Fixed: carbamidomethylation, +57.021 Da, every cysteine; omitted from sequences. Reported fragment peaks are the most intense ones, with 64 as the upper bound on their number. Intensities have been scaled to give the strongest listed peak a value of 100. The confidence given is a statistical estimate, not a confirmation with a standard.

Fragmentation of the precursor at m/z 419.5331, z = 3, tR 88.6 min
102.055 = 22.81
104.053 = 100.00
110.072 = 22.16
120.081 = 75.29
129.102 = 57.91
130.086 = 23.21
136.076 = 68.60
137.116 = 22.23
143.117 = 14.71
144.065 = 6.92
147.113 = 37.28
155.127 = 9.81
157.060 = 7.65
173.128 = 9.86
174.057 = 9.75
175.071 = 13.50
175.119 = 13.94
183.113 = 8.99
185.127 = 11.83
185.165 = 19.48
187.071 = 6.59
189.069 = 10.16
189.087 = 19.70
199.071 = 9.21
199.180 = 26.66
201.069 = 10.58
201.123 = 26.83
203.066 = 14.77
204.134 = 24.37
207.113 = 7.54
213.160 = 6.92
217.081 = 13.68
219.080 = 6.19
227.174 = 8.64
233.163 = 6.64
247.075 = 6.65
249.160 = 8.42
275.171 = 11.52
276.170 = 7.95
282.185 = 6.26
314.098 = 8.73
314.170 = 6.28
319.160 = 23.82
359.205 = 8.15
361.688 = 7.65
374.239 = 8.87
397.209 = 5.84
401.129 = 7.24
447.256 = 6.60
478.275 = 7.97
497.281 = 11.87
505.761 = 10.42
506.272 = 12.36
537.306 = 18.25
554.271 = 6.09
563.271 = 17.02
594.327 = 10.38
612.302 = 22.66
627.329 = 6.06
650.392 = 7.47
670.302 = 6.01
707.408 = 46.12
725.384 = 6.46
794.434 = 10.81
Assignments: Imm-E at 102.055, Imm-M at 104.053, Imm-F at 120.081, y(1)-H2O at 129.102, y(1)-NH3 at 130.086, y(1) at 147.113, y(2) at 204.134, a(2) at 219.080, b(2) at 247.075, y(3) at 319.160, y(4) at 447.256, y(9)^2 at 505.761, y(10)-H2O^2 at 554.271, y(10)^2 at 563.271, y(5) at 594.327, y(6) at 707.408, y(7) at 794.434
Top hit: MDSESLFKDGK
Confidence in the match: secure
Modifications: none
Molecular formula: C53H85N13O20S
Theoretical neutral mass: 1255.5755 Da
Cleavages seen: 9 of 10
Protein: Mannose-1-phosphate guanylyltransferase regulatory subunit alpha (GMPPA, Q96IJ6)
Taxon: Homo sapiens
Neutral mass: 1255.577 Da
Order not fixed by the main ion series: S3-E4

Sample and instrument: The origin of the sample is Homo sapiens. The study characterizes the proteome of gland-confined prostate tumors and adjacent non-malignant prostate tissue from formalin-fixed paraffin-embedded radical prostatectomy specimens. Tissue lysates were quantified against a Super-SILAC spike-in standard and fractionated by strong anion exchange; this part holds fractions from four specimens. Sample details: material: prostate tissue (FFPE); method: Super-SILAC spike-in, Q Exactive; extract: whole cell protein extract, FASP, SAX fractionated. The sample was digested using trypsin. Dissociation method: HCD.